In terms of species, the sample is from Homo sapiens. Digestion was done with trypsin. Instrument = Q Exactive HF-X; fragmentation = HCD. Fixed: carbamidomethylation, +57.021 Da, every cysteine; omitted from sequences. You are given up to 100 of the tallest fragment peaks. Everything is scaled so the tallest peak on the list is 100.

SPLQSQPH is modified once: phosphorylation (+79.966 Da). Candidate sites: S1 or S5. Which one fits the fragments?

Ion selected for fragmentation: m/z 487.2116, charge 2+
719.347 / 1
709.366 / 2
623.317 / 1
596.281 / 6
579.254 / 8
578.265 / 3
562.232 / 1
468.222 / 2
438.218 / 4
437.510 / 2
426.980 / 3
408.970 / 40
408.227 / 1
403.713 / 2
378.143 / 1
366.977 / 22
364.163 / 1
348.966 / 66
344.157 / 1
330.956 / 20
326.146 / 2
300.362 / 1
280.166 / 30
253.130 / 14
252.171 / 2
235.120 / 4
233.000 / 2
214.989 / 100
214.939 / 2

Evidence: y4 at 468.222, y5 at 596.281 and y6 at 709.366. Fits S1. Does not fit S5. With the modification at S1, the peptide reads S[+79.9663]PLQSQPH.

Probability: 99%
Peak identities:
253.13,y2
468.22,y4
596.28,y5
709.37,y6
403.71,y7++
378.14,b3
235.12,y2-H2O
364.16,y3-NH3
578.27,y5-H2O
579.25,y5-NH3
280.17,b3-H3PO4
408.23,b4-H3PO4
623.32,b6-H3PO4
326.15,internal QSQ-H2O
344.16,internal QSQ